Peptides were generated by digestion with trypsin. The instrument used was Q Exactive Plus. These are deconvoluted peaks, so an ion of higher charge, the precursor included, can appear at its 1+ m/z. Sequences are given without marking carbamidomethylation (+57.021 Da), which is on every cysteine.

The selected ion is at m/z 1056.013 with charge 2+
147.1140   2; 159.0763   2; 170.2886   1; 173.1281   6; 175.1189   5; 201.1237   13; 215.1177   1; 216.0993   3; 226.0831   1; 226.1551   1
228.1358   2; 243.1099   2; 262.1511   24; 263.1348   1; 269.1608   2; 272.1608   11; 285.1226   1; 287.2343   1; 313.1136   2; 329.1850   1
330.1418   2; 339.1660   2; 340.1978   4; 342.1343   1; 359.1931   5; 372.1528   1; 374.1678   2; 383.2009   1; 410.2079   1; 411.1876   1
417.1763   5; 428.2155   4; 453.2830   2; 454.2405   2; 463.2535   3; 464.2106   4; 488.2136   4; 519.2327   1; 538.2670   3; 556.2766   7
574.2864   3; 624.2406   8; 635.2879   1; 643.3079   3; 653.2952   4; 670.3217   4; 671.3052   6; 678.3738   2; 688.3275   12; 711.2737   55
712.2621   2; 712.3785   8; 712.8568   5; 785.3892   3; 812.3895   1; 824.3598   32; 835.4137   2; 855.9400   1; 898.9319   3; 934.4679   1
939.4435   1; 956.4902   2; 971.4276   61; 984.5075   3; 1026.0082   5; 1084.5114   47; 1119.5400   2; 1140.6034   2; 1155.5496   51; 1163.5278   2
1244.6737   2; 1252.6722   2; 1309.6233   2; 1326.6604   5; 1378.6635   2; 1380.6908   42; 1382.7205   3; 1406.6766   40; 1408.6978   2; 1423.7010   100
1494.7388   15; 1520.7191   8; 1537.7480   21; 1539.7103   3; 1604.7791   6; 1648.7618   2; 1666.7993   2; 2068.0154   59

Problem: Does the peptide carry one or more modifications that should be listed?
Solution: Yes, namely carbamylation on K9.

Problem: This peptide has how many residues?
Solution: 19 residues long.

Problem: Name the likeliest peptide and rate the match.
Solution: SLASSQNPK[+43.0058]ALFISCSDSR, 0.90

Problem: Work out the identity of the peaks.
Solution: 1423.7010 [y(12)+], 971.4276 [y(8)+], 711.2737 [y(6)+], 1155.5496 [y(10)+], 1084.5114 [y(9)+], 1406.6766 [y(12)-NH3+], 824.3598 [y(7)+], 262.1511 [y(2)+], 1537.7480 [y(13)+], 201.1237 [b(2)+], 688.3275 [b(7)+], 272.1608 [b(3)+], 624.2406 [y(5)+], 1520.7191 [y(13)-NH3+], 556.2766 [b(6)-H2O+], 173.1281 [a(2)+], 671.3052 [b(7)-NH3+], 417.1763 [int SSQN], 359.1931 [b(4)+], 175.1189 [y(1)+], 1326.6604 [y(11)+], 464.2106 [y(4)+], 670.3217 [b(7)-H2O+], 428.2155 [b(5)-H2O+], 340.1978 [int PK[+43.0058]A], 574.2864 [b(6)+], 216.0993 [int SQ], 243.1099 [int QN], 330.1418 [int SQN], 453.2830 [int PK[+43.0058]AL], 956.4902 [b(9)+], 374.1678 [int ASSQ], 269.1608 [int PK[+43.0058]], 1309.6233 [y(11)-NH3+], 1140.6034 [b(11)+], 159.0763 [int AS], 454.2405 [int NPK[+43.0058]A]

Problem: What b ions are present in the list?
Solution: b2, b3, b4, b6, b7, b9 and b11.